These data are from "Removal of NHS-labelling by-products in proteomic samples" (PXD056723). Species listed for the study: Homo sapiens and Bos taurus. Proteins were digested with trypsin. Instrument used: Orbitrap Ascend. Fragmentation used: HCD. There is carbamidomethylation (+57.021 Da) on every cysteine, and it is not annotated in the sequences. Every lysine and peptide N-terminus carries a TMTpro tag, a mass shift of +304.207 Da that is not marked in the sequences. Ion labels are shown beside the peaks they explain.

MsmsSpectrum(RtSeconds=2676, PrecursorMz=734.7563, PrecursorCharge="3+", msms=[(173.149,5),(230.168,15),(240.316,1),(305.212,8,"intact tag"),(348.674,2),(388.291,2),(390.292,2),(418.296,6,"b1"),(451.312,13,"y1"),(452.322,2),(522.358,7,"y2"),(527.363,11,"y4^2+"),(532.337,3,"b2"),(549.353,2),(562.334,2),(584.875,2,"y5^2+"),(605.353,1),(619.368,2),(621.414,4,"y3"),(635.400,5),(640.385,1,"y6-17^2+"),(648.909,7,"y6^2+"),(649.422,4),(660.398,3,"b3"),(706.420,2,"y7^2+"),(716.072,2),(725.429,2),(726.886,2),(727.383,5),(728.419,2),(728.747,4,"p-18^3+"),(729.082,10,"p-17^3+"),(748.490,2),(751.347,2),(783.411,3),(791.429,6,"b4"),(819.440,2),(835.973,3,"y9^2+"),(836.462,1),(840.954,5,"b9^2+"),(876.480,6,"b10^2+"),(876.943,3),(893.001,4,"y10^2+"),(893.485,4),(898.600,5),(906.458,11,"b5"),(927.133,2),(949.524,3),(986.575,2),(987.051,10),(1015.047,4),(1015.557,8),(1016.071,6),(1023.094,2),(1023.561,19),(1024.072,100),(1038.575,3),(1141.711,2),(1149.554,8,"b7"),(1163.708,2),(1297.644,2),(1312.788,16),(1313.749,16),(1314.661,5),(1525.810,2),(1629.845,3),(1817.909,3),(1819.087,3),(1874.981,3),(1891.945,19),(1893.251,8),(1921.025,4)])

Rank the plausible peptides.
LNQMDQDKVAK
Match confidence: 0.99
Also possible: none in contention

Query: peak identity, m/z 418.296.
The ion at m/z 418.296 is b1, corresponding to the first residue (L), charge 1+.

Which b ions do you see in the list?
b1, b2, b3, b4, b5, b7, b9 and b10.

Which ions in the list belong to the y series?
y1, y2, y3, y4, y5, y6, y7, y9 and y10.

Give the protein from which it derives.
DNA replication licensing factor MCM2 (MCM2, P49736, Homo sapiens), residues 735 to 745 (other genes whose proteins hold it: 1).